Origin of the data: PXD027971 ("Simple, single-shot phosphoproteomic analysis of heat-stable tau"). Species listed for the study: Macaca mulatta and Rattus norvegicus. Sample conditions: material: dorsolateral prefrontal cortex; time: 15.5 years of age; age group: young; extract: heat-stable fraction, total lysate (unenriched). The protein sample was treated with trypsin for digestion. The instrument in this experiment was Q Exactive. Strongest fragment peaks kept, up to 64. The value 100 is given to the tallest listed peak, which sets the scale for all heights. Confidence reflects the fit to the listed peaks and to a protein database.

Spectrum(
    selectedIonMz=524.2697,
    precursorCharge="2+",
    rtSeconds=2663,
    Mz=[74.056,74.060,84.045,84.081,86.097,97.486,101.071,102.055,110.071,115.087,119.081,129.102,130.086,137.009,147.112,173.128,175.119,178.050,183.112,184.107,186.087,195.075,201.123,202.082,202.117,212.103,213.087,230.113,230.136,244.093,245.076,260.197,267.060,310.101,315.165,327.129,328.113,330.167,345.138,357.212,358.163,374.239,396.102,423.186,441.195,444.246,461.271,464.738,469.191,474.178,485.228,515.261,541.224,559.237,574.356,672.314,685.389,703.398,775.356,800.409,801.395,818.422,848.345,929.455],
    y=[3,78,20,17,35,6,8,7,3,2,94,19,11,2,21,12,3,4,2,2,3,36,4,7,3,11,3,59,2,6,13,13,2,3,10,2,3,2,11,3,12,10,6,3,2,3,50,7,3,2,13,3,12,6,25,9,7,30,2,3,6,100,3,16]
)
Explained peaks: 147.112 = y1 +K, 260.197 = y2 +I, 374.239 = y3 +N, 461.271 = y4 +S, 574.356 = y5 +I, 703.398 = y6 +Q(deam), 818.422 = y7 +D, 230.113 = b2 +TQ, 345.138 = b3 +D, 474.178 = b4 +Q(deam), 129.102 = y1-H2O, 130.086 = y1-NH3, 357.212 = y3-NH3, 444.246 = y4-NH3, 685.389 = y6-H2O, 800.409 = y7-H2O, 801.395 = y7-NH3, 929.455 = y8-NH3, 464.738 = y8-H2O²⁺, 212.103 = b2-H2O, 213.087 = b2-NH3, 327.129 = b3-H2O, 328.113 = b3-NH3, 74.060 = a1, 202.117 = a2, 515.261 = precursor-H2O²⁺, 173.128 = int. IS-CO, 183.112 = int. IS-H2O, 201.123 = int. IS, 202.082 = int. SN, 244.093 = int. QD, 245.076 = int. DQ(deam), 315.165 = int. ISN, 330.167 = int. Q(deam)IS, 358.163 = int. DQ(deam)I, 84.045 = Imm-Q-NH3, 84.081 = Imm-K-NH3, 86.097 = Imm-L/I, 101.071 = Imm-Q
Peptide candidates: {"TQDQ(deam)ISNIK": "99%"}
Chemical formula: C43H74N12O18; Calculated mass: 1046.5244 Da; Precursor mass error: +0.4 ppm; Matched intensity: 74%; Bonds covered: 7 of 8; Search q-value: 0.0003; Observed mass: 1046.525 Da